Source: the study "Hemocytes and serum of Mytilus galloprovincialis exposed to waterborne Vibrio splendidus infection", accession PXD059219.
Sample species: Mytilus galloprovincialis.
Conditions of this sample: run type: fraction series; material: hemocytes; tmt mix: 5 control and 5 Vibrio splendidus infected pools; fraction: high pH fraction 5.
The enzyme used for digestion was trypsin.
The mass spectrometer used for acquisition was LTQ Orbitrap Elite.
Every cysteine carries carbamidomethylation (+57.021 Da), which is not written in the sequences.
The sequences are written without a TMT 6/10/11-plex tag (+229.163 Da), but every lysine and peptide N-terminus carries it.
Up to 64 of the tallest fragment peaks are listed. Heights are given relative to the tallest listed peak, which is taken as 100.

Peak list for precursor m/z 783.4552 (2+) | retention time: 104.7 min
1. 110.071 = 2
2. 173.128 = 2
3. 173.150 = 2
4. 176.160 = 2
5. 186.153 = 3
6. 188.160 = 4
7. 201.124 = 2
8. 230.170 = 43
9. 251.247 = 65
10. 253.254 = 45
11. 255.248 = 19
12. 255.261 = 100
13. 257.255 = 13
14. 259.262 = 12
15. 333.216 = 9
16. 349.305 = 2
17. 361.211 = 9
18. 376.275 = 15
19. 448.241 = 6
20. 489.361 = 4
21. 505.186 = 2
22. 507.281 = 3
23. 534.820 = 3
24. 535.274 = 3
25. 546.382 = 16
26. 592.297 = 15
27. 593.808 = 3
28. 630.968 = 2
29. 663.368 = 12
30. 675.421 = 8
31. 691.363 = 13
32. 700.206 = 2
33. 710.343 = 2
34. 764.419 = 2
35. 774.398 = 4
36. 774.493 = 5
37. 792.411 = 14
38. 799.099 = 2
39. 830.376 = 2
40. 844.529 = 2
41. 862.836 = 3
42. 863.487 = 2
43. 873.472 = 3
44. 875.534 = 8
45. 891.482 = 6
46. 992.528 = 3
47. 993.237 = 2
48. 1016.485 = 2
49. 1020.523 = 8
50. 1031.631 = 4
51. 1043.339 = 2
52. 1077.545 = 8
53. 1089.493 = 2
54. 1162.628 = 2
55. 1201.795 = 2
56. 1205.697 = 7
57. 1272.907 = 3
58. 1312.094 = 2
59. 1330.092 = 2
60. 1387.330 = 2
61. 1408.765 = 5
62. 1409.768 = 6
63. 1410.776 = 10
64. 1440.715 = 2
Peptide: MSSGVTVEGIK
Confidence: 99%
Modified residues: only the fixed ones
Calculated mass: 1564.8900 Da
Matched intensity: 40%
Backbone bonds with an ion: 10 of 10
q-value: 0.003
Source protein: Profilin (MGAL_10B041021, A0A8B6FT25)
Specificity: one end was not made by the enzyme
Fragment assignments:
1. 110.071 = 2 ?
2. 173.128 = 2 ?
3. 173.150 = 2 ?
4. 176.160 = 2 ?
5. 186.153 = 3 ?
6. 188.160 = 4 ?
7. 201.124 = 2 ?
8. 230.170 = 43 intact tag
9. 251.247 = 65 ?
10. 253.254 = 45 ?
11. 255.248 = 19 ?
12. 255.261 = 100 ?
13. 257.255 = 13 ?
14. 259.262 = 12 ?
15. 333.216 = 9 a1
16. 349.305 = 2 ?
17. 361.211 = 9 b1
18. 376.275 = 15 y1
19. 448.241 = 6 b2
20. 489.361 = 4 y2
21. 505.186 = 2 ?
22. 507.281 = 3 a3
23. 534.820 = 3 ?
24. 535.274 = 3 b3
25. 546.382 = 16 y3
26. 592.297 = 15 b4
27. 593.808 = 3 ?
28. 630.968 = 2 ?
29. 663.368 = 12 a5
30. 675.421 = 8 y4
31. 691.363 = 13 b5
32. 700.206 = 2 ?
33. 710.343 = 2 ?
34. 764.419 = 2 a6
35. 774.398 = 4 b6-H2O
36. 774.493 = 5 y5
37. 792.411 = 14 b6
38. 799.099 = 2 ?
39. 830.376 = 2 ?
40. 844.529 = 2 ?
41. 862.836 = 3 ?
42. 863.487 = 2 a7
43. 873.472 = 3 b7-H2O
44. 875.534 = 8 y6
45. 891.482 = 6 b7
46. 992.528 = 3 a8
47. 993.237 = 2 ?
48. 1016.485 = 2 ?
49. 1020.523 = 8 b8
50. 1031.631 = 4 y8
51. 1043.339 = 2 ?
52. 1077.545 = 8 b9
53. 1089.493 = 2 ?
54. 1162.628 = 2 ?
55. 1201.795 = 2 ?
56. 1205.697 = 7 y10
57. 1272.907 = 3 ?
58. 1312.094 = 2 ?
59. 1330.092 = 2 ?
60. 1387.330 = 2 ?
61. 1408.765 = 5 ?
62. 1409.768 = 6 ?
63. 1410.776 = 10 ?
64. 1440.715 = 2 ?